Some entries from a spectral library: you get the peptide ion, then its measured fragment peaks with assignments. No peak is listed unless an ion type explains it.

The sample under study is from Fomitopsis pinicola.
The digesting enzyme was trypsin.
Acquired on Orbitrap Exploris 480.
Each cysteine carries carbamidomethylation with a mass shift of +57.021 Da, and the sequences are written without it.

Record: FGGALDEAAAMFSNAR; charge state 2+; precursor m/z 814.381
120.081	362	F immonium
129.065	43	internal GA
157.134	77	internal AL-CO
175.119	100	y1
177.101	48	a2
185.130	59	internal AL
186.088	89	internal NA
205.098	104	b2
229.119	78	internal LD
262.119	647	b3
299.172	132	internal GGAL
300.158	51	internal ALD
305.162	338	a4
316.115	72	internal DEA
333.156	320	b4
418.246	173	a5
446.241	50	b5
447.233	167	y4
543.259	56	b6-H2O
594.295	241	y5
725.342	315	y6
796.374	568	y7
867.413	697	y8
938.453	661	y9
1049.486	66	y10-H2O
1067.493	513	y10
1164.509	96	y11-H2O
1165.494	65	y11-NH3
1182.521	999	y11
1295.610	317	y12
Est. probability: 99%